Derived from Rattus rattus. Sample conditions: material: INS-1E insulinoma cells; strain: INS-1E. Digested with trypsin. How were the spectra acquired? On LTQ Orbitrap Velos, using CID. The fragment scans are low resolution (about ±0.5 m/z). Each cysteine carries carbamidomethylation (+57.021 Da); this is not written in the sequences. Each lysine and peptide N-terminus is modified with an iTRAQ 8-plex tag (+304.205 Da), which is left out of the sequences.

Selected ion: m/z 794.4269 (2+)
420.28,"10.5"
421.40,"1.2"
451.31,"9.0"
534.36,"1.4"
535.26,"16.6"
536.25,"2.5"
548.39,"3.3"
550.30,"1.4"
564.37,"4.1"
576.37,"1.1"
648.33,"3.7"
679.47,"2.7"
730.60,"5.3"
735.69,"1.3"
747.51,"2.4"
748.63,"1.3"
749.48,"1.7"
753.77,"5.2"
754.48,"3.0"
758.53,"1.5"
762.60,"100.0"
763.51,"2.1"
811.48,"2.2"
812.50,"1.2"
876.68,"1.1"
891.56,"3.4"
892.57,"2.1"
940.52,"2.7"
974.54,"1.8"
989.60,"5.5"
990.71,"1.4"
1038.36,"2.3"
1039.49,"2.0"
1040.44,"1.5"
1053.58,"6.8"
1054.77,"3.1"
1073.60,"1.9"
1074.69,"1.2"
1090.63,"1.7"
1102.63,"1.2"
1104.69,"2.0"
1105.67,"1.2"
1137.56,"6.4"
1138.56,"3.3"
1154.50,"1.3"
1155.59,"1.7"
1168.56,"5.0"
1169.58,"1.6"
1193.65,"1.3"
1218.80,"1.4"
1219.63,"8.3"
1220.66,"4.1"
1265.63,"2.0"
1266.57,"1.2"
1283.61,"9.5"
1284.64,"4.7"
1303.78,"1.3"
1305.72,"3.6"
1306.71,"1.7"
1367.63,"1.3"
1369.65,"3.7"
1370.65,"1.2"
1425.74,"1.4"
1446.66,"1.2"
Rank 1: DDIENM(+15.99)VK
Est. probability: 99%
Elemental formula: C53[13C]14H114N16[15N]2O23S | Monoisotopic mass: 1586.8435 Da | Explained intensity: 30% | Bonds covered: 7 of 7 | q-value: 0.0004 | From protein: Stress-70 protein, mitochondrial (Hspa9, P48721) | Position in protein: 556-563 | Observed mass: 1586.839 Da
Ions assigned:
535.26	b2
420.28	b1
451.31	y1
1053.58	y6
1137.56	b7
1168.56	y7
648.33	b3
891.56	b5
1138.56	b7 M+1
1054.77	y6 M+1
679.47	y3-H2O
940.52	y5
536.25	b2 M+1
1038.36	b6
811.48	y4
892.57	b5 M+1
1039.49	b6 M+1
1169.58	y7 M+1
421.40	b1 M+1
812.50	y4 M+1